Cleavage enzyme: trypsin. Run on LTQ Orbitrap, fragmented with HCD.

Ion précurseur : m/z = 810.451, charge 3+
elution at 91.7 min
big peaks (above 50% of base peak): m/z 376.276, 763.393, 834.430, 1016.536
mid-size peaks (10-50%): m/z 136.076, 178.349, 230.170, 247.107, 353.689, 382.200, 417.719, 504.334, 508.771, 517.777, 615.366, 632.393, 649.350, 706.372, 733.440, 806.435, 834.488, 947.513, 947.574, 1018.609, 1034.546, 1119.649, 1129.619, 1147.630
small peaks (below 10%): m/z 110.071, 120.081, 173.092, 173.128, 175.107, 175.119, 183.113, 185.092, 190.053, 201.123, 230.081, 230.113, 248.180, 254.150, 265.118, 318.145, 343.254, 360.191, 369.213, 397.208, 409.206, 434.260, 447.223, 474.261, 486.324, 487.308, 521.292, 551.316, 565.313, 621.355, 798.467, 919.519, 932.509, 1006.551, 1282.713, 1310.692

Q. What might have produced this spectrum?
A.
1. (tmt)-GFSQGGALSLYTALTTQQK(tmt): very strong, 99%

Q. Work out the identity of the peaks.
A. 120.081 [imm. F], 136.076 [imm. Y], 173.092 [int. TA], 173.128 [int. LS-CO], 183.113 [int. LS-H2O], 201.123 [int. LS], 230.113 [int. TQ], 230.170 [cleaved tag], 247.107 [int. YT-H2O], 265.118 [int. YT], 376.276 [y1], 434.260 [b2], 486.324 [y2-H2O], 487.308 [y2-NH3], 504.334 [y2], 521.292 [b3], 615.366 [y3-NH3], 621.355 [a4], 632.393 [y3], 649.350 [b4], 706.372 [b5], 733.440 [y4], 763.393 [b6], 798.467 [y12++], 806.435 [a7], 834.430 [b7], 834.488 [y5], 919.519 [a8], 947.513 [b8], 947.574 [y6], 1006.551 [a9], 1016.536 [b9-H2O], 1018.609 [y7], 1034.546 [b9], 1119.649 [y8], 1129.619 [b10-H2O], 1147.630 [b10], 1282.713 [y9], 1310.692 [b11]

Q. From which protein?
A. Acyl-protein thioesterase 1 (LYPLA1, O75608, Homo sapiens), residues 117 to 135 (shared; other genes: 1).

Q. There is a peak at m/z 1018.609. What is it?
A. m/z 1018.609 is due to y7, that is, the last 7 residues (ALTTQQK), charge 1+.

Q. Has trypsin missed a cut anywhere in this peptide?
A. There are none.